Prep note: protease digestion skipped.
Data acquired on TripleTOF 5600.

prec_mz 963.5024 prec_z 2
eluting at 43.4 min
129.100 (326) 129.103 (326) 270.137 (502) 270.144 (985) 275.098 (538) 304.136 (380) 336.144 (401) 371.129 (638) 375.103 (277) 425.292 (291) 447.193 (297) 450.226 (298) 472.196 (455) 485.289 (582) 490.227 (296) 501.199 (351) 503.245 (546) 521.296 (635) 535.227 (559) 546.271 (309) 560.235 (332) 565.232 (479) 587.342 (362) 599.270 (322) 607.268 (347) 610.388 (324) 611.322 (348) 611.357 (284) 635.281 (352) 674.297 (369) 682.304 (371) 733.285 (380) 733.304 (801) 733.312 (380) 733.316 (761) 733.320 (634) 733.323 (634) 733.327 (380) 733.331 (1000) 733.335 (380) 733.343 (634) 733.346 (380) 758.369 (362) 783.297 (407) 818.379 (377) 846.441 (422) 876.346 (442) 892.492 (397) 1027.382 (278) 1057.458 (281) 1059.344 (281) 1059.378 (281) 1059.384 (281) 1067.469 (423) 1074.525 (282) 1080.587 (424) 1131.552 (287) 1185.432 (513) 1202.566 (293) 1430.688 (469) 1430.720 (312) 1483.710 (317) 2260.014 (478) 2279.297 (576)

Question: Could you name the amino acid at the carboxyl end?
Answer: Lysine, written K.

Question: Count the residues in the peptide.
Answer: Length: 19 residues.

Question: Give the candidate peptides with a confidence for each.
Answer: APTILDIAGLDIPADMDGK
Probability correct: 0.99

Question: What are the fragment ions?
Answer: 129.103 y1-18, 270.144 b3, 472.196 y9-18^2, 565.232 y5, 611.357 b6, 733.320 y7, 1057.458 y10-17, 1074.525 y10, 1080.587 b11, 1131.552 y11, 1202.566 y12, 1430.688 y14

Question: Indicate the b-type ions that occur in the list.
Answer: b3, b6 and b11.

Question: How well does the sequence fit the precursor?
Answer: Calc. m/z 963.4981, error +4.5 ppm.

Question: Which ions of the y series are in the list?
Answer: y5, y7, y10, y11, y12 and y14.